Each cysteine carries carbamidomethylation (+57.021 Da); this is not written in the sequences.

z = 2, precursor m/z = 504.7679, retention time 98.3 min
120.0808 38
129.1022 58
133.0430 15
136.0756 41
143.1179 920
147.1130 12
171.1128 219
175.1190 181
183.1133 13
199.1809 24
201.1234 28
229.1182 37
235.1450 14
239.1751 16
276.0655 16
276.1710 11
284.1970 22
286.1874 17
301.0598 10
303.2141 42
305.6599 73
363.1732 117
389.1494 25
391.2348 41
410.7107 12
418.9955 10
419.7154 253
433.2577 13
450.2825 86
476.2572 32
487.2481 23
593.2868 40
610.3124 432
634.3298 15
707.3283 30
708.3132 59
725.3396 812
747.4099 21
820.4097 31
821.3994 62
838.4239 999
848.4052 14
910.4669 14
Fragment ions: y1 +R at 175.12; y2 +K at 303.21; y3 +F at 450.28; y4 +C at 610.31; y4(2+) at 305.66; y5 +D at 725.34; y5(2+) at 363.17; y6 +L at 838.42; y6(2+) at 419.72; y7(2+) +I at 476.26; b2 +GI at 171.11; b3 +L at 284.20; y2-NH3 at 286.19; y3-NH3 at 433.26; y4-NH3 at 593.29; y5-H2O at 707.33; y5-NH3 at 708.31; y6-H2O at 820.41; y6-NH3 at 821.40; y6-H2O(2+) at 410.71; a2 at 143.12; LD-CO internal at 201.12; LD internal at 229.12; DC internal at 276.07; FK internal at 276.17; LDC internal at 389.15; immonium F at 120.08; immonium C(cam) at 133.04
Matches: {"GILDCFKR": "99%"}
Formula: C44H73N13O12S
Monoisotopic mass: 1007.5222 Da
Explained intensity: 93%
Bonds covered: 7 of 7
Neutral mass: 1007.521 Da
Order not fixed by the main ion series: none

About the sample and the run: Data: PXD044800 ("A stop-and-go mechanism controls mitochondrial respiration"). Species sampled: Saccharomyces cerevisiae. The study asks how assembly of respiratory complex IV and ATP synthase (complex V) is coordinated in yeast mitochondria, identifying the protein Mra1 as a brake on complex IV assembly. Mitochondria from wild-type and knockout yeast were analysed by complexome profiling (blue-native gel slices) and by differential label-free proteomics of triplicate mitochondrial preparations. Conditions of this sample: material: mitochondria. The protein sample was treated with trypsin for digestion. Instrument: Orbitrap Exploris 480.